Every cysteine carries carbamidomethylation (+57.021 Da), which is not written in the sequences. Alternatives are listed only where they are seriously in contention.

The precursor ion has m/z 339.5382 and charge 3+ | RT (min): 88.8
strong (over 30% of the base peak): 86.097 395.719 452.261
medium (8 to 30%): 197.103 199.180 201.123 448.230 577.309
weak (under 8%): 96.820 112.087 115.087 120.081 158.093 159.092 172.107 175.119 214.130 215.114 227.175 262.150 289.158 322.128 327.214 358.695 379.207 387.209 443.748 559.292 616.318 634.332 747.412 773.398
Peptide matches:
  LLGRPTFGR, 0.99
PTMs: none; Molecular formula: C46H77N15O11; Theoretical neutral mass: 1015.5927 Da; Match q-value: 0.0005; Measured neutral mass: 1015.593 Da; Residues whose order the peaks leave open: G3-R4, P5-T6, F7-G8
Identified fragments: Imm-L/I = 86.097, Imm-R-NH3 = 112.087, Imm-F = 120.081, y1-NH3 = 158.093, y1 = 175.119, a2 = 199.180, y2-H2O = 214.130, y2-NH3 = 215.114, b2 = 227.175, y5++ = 289.158, int(LGR) = 327.214, y6-NH3++ = 358.695, y3 = 379.207, y7-NH3++ = 387.209, y7++ = 395.719, y8-NH3++ = 443.748, y8++ = 452.261, y5 = 577.309, y7-NH3 = 773.398

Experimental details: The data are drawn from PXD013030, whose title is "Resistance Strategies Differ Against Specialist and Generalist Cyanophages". Experimental condition: organism: Synechococcus; treatment: uninfected. Digestion enzyme: trypsin. MS instrument: Q Exactive | fragmentation: HCD.